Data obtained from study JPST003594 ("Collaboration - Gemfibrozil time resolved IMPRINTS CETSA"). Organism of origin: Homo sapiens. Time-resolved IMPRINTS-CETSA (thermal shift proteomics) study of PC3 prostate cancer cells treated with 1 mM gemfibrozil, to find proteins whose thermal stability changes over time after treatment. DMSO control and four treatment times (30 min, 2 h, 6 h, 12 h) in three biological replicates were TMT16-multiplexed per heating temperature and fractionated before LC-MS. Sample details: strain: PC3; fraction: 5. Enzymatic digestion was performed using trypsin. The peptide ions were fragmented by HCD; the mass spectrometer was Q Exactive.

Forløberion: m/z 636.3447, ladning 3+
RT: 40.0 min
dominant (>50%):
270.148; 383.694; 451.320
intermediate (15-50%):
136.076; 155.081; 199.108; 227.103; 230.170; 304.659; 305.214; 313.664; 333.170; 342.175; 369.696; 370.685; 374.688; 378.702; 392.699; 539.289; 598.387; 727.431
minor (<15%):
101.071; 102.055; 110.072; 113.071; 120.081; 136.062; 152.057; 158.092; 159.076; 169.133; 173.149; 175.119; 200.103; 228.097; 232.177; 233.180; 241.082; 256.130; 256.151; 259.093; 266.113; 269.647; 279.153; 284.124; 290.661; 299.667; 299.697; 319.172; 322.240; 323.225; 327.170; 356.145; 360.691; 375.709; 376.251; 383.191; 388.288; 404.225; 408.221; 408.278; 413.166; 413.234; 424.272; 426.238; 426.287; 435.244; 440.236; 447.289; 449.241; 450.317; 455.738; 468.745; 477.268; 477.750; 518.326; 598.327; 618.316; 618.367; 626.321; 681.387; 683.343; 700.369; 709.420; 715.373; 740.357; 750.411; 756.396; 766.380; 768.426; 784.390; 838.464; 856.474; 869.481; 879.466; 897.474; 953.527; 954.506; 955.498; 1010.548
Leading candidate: (tmtpro)-D(-h2o)HSGTLGPEEFK(tmtpro)
Assignment confidence: probable, 85%
Chemical formula: C73[13C]14H133N17[15N]4O26
Precursor mass error: +2.1 ppm
Matched intensity: 68%
Cleavages seen: 10 of 11
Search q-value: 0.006
Taxon: Homo sapiens
Measured neutral mass: 1906.012 Da
Stretches of unproven order: D1-H2
Ions assigned: 451.320 is y1, 598.387 is y2, 299.697 is y2(2+), 727.431 is y3, 856.474 is y4, 953.527 is y5, 477.268 is y5(2+), 1010.548 is y6, 539.289 is b2, 270.148 is b2(2+), 626.321 is b3, 313.664 is b3(2+), 683.343 is b4, 342.175 is b4(2+), 784.390 is b5, 392.699 is b5(2+), 897.474 is b6, 449.241 is b6(2+), 477.750 is b7(2+), 709.420 is y3-18, 838.464 is y4-18, 304.659 is b3-18(2+), 333.170 is b4-18(2+), 766.380 is b5-18, 383.694 is b5-18(2+), 879.466 is b6-18, 440.236 is b6-18(2+), 468.745 is b7-18(2+), 598.327 is a3, 756.396 is a5, 869.481 is a6, 155.081 is internal GP, 159.076 is internal GT, 199.108 is internal PE-28, 227.103 is internal PE, 241.082 is internal EE-18, 259.093 is internal EE, 266.113 is internal GPE-18, 284.124 is internal GPE, 356.145 is internal PEE, 413.166 is internal GPEE, 102.055 is immonium E, 110.072 is immonium H, 120.081 is immonium F, 305.214 is whole tag